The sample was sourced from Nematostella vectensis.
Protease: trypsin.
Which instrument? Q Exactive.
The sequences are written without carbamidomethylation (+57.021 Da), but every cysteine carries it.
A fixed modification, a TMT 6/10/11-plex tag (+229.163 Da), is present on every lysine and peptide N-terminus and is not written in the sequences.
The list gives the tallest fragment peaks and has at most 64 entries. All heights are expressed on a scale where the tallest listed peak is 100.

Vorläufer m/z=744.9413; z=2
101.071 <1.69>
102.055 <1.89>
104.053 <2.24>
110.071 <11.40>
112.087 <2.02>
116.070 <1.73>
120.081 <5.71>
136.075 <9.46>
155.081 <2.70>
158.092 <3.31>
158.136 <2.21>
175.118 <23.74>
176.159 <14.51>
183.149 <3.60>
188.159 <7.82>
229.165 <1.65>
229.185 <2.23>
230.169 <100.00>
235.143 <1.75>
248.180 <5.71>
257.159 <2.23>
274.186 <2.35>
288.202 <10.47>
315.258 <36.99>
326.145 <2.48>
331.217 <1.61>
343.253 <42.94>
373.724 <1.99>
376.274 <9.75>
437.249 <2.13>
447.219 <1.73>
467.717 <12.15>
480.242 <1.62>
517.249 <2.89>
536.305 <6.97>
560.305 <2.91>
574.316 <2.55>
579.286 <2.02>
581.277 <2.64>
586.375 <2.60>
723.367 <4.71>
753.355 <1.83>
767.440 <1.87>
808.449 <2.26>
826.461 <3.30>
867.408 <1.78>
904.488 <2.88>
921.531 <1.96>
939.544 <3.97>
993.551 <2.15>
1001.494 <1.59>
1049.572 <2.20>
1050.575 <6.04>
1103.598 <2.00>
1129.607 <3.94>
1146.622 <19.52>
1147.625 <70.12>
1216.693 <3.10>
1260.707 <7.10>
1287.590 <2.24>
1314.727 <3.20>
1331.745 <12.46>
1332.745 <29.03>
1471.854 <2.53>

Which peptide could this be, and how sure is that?
LPGGNGTLLYVR - 0.99

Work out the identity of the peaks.
112.09: imm(R-17) | 136.08: imm(Y) | 158.09: y(1)-17 | 175.12: y(1) | 230.17: intact tag | 257.16: y(2)-17 | 274.19: y(2) | 315.26: a(1) | 326.15: int PGGN | 343.25: b(1) | 437.25: y(3) | 808.45: b(7)-18 | 826.46: b(7) | 921.53: b(8)-18 | 939.54: b(8) | 1049.57: y(10) | 1146.62: y(11)

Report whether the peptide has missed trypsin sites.
No, none.

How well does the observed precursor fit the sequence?
The calculated m/z comes out at 744.9404, for an error of +1.2 ppm.